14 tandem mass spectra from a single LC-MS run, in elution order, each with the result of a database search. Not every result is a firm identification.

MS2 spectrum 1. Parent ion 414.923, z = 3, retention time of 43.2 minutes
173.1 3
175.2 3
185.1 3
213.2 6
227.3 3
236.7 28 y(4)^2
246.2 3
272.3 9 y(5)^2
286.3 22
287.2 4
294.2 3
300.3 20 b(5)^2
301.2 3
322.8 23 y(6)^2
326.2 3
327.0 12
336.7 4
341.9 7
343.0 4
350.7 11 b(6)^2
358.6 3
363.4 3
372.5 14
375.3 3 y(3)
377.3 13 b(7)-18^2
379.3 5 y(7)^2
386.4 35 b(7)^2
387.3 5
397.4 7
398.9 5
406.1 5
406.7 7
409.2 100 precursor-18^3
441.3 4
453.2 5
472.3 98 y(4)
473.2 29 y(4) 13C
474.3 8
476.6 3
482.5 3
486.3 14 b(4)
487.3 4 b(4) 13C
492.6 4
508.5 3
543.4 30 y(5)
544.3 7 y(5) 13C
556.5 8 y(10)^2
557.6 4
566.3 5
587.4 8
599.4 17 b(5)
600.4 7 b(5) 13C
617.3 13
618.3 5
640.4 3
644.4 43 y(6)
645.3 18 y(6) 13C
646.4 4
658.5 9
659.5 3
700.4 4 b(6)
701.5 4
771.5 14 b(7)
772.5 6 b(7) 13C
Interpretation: MKLILTAPIDK [99%]
PTMs: none
Molecular formula: C57H103N13O15S
Share of listed intensity explained: 71%

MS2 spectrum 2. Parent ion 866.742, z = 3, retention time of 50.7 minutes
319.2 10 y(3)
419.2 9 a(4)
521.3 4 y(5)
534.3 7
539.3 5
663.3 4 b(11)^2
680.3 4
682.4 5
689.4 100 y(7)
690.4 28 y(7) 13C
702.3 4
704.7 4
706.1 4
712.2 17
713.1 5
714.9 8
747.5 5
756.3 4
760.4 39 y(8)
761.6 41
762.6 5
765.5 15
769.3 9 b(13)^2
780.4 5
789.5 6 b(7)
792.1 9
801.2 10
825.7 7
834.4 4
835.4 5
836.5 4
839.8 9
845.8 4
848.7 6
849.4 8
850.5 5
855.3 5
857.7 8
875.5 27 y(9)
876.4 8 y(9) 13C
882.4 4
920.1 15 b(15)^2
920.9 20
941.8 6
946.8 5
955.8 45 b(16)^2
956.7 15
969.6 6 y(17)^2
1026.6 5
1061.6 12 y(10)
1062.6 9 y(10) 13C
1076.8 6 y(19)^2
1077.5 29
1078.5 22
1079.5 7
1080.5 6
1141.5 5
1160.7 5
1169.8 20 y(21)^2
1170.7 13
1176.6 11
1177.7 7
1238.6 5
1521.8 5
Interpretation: FIGETLQM(+15.99)HHDLVWDAPASDGSR [80%]; or FIGETLQMHHDLVW(+15.99)DAPASDGSR [20%]
The doubt is over which residue is modified.

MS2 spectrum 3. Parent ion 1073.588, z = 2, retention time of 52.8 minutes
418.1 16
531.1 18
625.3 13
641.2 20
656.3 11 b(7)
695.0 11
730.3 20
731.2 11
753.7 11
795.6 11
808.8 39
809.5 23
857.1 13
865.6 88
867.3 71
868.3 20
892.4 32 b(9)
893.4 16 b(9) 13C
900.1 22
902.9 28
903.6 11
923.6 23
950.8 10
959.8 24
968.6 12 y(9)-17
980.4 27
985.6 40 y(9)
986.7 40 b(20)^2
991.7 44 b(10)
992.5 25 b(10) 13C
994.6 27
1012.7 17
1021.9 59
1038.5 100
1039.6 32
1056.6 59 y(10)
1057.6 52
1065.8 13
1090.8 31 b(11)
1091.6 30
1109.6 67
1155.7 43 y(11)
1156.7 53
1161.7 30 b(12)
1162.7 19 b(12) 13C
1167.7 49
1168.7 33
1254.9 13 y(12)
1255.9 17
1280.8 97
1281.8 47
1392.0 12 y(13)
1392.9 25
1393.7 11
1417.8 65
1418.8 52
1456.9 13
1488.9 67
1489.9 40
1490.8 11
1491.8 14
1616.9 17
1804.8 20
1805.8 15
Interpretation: LLDAGADVHVVAPNSGIQLTR [99%]
PTMs: none
Molecular formula: C93H156N28O30
Share of listed intensity explained: 21%

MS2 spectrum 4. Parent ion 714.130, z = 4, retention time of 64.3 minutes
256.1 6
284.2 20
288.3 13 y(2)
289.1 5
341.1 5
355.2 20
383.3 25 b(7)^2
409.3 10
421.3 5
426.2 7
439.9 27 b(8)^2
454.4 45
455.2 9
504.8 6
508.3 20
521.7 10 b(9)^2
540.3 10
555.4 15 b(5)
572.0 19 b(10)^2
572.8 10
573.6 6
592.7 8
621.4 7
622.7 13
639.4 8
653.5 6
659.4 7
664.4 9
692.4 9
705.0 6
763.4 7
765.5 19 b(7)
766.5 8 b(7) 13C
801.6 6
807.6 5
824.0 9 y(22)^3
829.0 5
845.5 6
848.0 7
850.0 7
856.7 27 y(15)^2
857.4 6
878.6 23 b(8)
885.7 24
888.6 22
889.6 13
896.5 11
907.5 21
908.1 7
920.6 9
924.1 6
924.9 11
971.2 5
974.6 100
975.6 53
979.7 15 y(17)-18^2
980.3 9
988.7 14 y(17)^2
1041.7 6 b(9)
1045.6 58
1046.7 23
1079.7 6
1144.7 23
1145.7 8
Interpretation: LRDAVPILYTGSNDLVAHEC(+57.02)ILDLR [90%]
PTMs: carbamidomethylation on C20
Molecular formula: C125H205N35O39S
Share of listed intensity explained: 24%

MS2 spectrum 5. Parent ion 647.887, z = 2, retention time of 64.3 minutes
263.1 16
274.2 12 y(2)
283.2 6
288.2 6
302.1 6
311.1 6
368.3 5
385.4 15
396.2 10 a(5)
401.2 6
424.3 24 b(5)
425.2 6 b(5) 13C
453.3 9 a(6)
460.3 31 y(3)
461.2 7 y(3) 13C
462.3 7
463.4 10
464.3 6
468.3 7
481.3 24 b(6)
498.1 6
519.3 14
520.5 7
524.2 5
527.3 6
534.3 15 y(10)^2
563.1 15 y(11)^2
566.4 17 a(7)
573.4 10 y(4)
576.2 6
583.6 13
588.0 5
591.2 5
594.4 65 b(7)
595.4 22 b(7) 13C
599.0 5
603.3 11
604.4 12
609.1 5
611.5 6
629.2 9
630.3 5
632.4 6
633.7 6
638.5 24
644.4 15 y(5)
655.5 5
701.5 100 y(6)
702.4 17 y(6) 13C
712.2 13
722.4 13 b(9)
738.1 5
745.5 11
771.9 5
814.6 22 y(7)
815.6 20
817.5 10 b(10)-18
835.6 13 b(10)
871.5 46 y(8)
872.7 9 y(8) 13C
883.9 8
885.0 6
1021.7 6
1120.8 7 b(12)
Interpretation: IGGPVGIGALWVR [99%]
PTMs: none
Molecular formula: C61H99N17O14
Share of listed intensity explained: 61%

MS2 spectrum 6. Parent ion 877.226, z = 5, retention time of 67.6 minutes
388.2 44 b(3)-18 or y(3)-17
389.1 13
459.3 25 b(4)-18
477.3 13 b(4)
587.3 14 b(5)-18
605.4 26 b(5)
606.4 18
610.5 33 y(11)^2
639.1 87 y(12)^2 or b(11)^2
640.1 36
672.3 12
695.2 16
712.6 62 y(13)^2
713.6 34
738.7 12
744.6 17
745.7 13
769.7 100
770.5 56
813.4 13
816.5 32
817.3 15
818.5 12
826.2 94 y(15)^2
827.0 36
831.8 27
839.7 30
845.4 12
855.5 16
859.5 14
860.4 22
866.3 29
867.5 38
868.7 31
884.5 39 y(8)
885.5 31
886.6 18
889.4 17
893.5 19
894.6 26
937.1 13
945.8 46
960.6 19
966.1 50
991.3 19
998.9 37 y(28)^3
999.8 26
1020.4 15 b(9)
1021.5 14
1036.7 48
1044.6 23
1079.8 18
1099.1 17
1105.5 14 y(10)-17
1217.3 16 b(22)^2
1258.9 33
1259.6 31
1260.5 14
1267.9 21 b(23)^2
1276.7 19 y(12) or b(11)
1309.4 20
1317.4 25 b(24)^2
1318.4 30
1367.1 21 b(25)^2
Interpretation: EYLAQGGDWQQIVSEAAERGDETVVINFGPTHPSTHGVMR [90%]
PTMs: none
Molecular formula: C190H289N55O63S
Share of listed intensity explained: 34%
Protein match: NADH-quinone oxidoreductase subunit D (nuoD, U1FBF2)
Protein positions: 9-48

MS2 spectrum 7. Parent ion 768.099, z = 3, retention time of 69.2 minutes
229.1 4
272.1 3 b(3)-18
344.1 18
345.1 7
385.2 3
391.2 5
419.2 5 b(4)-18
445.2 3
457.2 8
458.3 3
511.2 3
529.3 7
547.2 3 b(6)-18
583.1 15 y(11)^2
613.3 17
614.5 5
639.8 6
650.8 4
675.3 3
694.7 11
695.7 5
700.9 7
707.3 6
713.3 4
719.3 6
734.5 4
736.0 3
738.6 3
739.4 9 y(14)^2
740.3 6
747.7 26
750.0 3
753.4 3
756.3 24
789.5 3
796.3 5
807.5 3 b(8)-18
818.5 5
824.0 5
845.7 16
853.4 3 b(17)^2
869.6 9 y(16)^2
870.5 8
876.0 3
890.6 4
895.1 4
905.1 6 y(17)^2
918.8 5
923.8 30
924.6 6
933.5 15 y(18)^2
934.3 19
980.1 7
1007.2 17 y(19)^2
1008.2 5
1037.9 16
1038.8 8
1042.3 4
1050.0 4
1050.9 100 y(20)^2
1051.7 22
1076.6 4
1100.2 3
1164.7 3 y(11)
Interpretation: TTSFGAFISLLPGKDGLLHISK [99%]
PTMs: none
Molecular formula: C107H172N26O30
Share of listed intensity explained: 33%
Protein match: Polyribonucleotide nucleotidyltransferase (pnp, U1F923)
Protein positions: 663-684

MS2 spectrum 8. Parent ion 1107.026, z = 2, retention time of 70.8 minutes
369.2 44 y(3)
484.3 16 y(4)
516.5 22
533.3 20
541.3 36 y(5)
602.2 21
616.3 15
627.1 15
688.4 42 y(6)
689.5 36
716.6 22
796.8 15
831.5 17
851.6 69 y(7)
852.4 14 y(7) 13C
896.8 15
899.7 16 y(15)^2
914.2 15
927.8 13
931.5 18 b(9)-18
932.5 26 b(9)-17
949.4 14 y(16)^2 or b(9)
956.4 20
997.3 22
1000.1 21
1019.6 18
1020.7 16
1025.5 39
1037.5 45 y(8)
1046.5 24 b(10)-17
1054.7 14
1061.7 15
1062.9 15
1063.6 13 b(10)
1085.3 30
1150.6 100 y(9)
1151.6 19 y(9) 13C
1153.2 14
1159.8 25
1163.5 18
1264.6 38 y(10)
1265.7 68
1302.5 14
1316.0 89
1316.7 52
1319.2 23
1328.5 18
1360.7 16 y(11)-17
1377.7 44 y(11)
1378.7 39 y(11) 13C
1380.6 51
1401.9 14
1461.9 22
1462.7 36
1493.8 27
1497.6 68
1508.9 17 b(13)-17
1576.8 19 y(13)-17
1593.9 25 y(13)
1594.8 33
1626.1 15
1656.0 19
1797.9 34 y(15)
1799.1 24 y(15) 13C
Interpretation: NTTVGFTDLNLWYFGDHGR [99%]
PTMs: none
Molecular formula: C101H141N27O30
Share of listed intensity explained: 42%

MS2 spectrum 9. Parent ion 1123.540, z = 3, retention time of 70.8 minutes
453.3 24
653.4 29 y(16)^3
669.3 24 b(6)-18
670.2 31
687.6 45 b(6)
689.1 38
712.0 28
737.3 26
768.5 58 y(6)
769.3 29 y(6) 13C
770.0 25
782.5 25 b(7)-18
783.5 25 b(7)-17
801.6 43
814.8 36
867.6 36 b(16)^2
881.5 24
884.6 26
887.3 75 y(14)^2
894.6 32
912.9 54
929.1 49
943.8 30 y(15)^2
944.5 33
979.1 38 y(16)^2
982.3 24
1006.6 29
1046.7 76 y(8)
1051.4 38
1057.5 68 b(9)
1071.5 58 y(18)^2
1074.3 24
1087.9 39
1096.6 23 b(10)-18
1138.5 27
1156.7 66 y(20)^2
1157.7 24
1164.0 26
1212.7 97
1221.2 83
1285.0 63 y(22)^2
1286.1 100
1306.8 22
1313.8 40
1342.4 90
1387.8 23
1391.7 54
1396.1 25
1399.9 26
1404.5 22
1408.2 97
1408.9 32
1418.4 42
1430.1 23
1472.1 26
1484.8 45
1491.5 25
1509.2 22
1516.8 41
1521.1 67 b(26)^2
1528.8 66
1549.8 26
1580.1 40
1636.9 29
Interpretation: SLLNQMLEQGNALAIHSYSHDYDYLYPGR [90%]
PTMs: none
Molecular formula: C150H222N40O47S
Share of listed intensity explained: 32%

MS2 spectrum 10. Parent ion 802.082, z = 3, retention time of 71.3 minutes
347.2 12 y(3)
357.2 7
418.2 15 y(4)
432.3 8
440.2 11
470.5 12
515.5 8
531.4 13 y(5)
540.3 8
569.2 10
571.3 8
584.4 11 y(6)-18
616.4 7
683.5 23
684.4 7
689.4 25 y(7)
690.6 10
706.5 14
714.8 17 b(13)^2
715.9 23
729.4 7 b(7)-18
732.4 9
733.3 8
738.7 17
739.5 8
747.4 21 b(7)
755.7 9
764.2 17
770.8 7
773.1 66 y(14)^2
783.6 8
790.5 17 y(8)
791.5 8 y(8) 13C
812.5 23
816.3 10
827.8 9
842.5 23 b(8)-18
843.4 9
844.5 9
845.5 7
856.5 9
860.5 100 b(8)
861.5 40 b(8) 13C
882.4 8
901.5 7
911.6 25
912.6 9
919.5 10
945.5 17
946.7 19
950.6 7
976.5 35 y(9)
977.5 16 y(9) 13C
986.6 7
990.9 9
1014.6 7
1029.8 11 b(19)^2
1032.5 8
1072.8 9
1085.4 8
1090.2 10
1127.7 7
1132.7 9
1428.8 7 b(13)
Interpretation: LQM(+15.99)SGLTIPEDNIWTSALATAR [90%]
PTMs: oxidation on M3
Molecular formula: C104H170N28O35S
Share of listed intensity explained: 47%
Protein match: HAD family hydrolase (H641_05761, U1EXL8)
Protein positions: 60-81

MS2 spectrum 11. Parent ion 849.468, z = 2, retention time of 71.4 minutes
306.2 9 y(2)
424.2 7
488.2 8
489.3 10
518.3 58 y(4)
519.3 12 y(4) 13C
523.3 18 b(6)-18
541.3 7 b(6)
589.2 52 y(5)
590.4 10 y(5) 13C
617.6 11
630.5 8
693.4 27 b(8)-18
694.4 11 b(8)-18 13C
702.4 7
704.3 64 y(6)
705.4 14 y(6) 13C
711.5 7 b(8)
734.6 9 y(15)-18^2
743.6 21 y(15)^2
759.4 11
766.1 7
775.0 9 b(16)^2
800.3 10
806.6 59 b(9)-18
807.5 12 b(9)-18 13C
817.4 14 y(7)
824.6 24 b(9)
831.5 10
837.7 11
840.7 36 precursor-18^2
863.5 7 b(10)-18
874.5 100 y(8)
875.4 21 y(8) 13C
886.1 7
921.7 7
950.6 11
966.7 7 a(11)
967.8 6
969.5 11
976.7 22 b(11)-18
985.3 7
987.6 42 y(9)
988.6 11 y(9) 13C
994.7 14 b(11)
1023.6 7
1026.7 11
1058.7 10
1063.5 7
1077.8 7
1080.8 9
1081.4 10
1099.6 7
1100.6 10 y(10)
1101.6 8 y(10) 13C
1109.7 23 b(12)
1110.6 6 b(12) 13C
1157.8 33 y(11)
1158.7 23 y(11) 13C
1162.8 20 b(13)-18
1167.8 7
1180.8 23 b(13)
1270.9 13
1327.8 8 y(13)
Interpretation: VLGTGLGLLGIDAPDRM [99%]
PTMs: none
Molecular formula: C74H128N20O23S
Share of listed intensity explained: 78%
Protein match: Arginine--tRNA ligase (argS, A0A9X5LTM4)
Protein positions: 568-584

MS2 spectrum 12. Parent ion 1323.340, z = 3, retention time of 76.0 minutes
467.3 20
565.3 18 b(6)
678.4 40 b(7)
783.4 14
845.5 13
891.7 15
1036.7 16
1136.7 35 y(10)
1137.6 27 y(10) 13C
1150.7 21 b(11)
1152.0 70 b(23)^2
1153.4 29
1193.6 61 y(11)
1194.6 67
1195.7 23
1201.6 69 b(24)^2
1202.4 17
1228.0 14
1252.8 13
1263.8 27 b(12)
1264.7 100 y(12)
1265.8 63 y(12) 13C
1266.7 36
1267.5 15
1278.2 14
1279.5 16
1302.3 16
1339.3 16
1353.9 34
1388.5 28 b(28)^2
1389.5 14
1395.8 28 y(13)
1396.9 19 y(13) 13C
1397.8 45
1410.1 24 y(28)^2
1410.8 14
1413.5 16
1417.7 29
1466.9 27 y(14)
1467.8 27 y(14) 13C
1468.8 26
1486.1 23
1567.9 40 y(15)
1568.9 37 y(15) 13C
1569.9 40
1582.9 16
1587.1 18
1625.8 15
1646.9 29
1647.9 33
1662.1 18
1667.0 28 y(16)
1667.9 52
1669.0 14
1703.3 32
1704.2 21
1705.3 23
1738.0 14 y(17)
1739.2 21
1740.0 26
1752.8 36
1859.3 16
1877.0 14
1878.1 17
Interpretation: SALGHVITQQDIGQVISSTASHAVTAMAGPSGLVFETMR [90%]
PTMs: none
Molecular formula: C170H279N49O56S2
Share of listed intensity explained: 45%
Protein match: 20S proteasome beta-type subunit (H641_01463, U1FEU6)
Protein positions: 69-107

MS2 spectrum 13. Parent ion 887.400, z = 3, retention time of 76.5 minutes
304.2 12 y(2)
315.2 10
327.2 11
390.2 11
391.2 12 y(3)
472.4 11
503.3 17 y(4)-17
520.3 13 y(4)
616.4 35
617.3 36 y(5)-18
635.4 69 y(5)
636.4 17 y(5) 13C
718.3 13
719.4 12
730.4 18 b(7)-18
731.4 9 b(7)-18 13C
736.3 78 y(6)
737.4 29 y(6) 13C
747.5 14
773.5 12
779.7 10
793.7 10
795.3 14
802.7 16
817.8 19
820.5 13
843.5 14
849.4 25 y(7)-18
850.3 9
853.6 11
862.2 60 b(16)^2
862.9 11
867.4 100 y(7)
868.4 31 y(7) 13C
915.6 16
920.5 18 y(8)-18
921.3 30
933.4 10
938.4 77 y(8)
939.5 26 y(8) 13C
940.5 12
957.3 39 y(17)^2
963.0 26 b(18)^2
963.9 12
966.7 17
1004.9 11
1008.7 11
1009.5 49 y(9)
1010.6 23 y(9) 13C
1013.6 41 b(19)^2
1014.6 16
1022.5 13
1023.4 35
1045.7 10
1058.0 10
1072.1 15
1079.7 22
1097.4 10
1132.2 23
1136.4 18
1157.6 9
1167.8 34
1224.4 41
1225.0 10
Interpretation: AAEVDDFVDRVDATFAAMTDESER [90%]
PTMs: none
Molecular formula: C111H170N30O44S
Share of listed intensity explained: 56%

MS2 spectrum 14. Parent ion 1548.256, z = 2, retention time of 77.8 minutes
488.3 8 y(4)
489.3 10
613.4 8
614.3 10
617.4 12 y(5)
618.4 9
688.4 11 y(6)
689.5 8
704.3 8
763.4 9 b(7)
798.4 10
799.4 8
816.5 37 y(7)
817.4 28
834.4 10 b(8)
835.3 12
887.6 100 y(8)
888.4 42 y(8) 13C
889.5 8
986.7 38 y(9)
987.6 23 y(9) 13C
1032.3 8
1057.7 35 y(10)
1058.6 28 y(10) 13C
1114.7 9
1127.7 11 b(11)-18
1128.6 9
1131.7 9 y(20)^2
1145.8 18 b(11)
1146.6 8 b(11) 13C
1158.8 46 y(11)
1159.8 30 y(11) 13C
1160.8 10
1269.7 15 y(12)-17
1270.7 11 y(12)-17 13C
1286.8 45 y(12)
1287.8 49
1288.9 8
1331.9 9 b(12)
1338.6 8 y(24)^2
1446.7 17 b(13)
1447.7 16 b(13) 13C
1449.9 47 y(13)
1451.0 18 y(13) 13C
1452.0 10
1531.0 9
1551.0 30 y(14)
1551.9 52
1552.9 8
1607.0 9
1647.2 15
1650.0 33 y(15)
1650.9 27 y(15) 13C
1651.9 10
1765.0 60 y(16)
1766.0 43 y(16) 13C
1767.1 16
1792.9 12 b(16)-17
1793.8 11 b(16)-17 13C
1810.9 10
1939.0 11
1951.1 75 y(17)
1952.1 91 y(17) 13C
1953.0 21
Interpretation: GEAYLNDAPTLWDVTYQTAVAQAELEAR [99%]
PTMs: none
Molecular formula: C137H207N35O47
Share of listed intensity explained: 73%
Protein match: Valine--tRNA ligase (valS, A0A9X5LTV8)
Protein positions: 200-227

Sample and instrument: The sample was prepared from Cutibacterium granulosum DSM 20700. The enzyme used for digestion was trypsin. Note that the data were acquired on Orbitrap Fusion Lumos with CID fragmentation. Fragments were measured at unit resolution, so match them within 0.5 m/z.